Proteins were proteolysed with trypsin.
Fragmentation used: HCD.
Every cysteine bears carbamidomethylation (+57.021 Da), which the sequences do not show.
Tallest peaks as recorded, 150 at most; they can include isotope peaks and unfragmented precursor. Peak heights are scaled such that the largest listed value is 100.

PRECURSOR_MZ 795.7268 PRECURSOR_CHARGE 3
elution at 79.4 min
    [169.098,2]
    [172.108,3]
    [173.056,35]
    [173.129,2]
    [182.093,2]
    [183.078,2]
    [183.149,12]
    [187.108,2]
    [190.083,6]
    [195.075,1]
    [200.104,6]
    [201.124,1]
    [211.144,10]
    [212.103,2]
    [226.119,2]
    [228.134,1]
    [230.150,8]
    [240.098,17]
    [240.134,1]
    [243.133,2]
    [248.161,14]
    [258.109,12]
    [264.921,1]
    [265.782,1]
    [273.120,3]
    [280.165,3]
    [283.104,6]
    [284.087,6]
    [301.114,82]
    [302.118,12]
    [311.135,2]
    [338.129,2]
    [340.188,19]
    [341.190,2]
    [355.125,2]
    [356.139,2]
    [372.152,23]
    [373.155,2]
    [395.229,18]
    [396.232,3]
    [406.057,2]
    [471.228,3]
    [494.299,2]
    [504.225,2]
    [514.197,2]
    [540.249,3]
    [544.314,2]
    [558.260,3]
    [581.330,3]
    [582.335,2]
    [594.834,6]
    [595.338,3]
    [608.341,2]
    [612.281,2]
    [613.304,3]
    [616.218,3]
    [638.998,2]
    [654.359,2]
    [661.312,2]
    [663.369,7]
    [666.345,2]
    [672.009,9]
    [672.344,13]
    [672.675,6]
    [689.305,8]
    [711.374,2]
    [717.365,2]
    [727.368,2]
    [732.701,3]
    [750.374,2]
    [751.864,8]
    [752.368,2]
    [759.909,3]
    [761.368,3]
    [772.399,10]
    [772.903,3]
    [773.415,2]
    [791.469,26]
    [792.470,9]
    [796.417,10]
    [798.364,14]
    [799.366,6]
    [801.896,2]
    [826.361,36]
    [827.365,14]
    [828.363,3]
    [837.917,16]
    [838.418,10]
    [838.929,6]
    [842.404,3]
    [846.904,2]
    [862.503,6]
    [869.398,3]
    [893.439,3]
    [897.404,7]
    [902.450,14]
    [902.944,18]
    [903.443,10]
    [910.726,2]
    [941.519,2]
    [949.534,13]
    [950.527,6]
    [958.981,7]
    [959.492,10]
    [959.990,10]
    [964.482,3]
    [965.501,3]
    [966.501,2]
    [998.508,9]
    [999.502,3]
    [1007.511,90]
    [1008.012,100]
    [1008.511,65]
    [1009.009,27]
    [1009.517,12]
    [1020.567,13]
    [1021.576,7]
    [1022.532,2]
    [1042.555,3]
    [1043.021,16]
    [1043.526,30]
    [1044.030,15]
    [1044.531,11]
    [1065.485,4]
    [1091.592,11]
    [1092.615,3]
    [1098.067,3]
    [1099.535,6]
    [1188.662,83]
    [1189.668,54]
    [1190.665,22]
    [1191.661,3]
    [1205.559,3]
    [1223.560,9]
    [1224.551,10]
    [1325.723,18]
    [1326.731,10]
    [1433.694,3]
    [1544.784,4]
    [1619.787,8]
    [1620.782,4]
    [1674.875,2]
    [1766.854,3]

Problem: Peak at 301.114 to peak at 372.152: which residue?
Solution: The gap is 71.038, which matches alanine (A), residue mass 71.037.

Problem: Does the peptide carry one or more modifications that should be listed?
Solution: Yes. Reportable: carbamylation on the N-terminus.

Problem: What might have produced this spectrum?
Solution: [Carbamyl]-EQAPLEMSMHPAASAPLSVFTK
ID confidence: 0.99

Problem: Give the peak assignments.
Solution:
169.098: internal-AP
172.108: internal-QA-CO
173.056: b1
173.129: internal-LS-CO
183.149: internal-PL-CO
187.108: internal-SV
200.104: internal-QA
201.124: internal-LS
211.144: internal-PL
230.150: y2-H2O
240.134: internal-PAA
243.133: internal-LE
248.161: y2
273.120: a2
283.104: b2-H2O
284.087: b2-NH3
301.114: b2
302.118: b2 M+1
338.129: internal-SMH-H2O
340.188: internal-PLE
341.190: internal-PLE M+1
355.125: b3-NH3
356.139: internal-SMH
372.152: b3
373.155: b3 M+1
395.229: y3
396.232: y3 M+1
471.228: internal-PLEM
494.299: y4
544.314: internal-PLSVF
558.260: internal-PLEMS
581.330: y5
582.335: y5 M+1
594.834: y12++
595.338: y12++ M+1
654.359: y13-H2O++
663.369: y13++
672.009: y19+++
672.344: y19+++ M+1
672.675: y19+++ M+2
689.305: internal-PLEMSM
772.399: y15++
772.903: y15++ M+1
791.469: y7
792.470: y7 M+1
837.917: y16++
838.418: y16++ M+1
862.503: y8
893.439: y17-H2O++
902.450: y17++
902.944: y17++ M+1
903.443: y17++ M+2
949.534: y9
958.981: y18++
998.508: y19-H2O++
1007.511: y19++
1008.012: y19++ M+1
1008.511: y19++ M+2
1009.009: y19++ M+3
1020.567: y10
1021.576: y10 M+1
1043.021: y20++
1043.526: y20++ M+1
1044.030: y20++ M+2
1044.531: y20++ M+3
1188.662: y12
1189.668: y12 M+1
1190.665: y12 M+2
1191.661: y12 M+3
1325.723: y13
1326.731: y13 M+1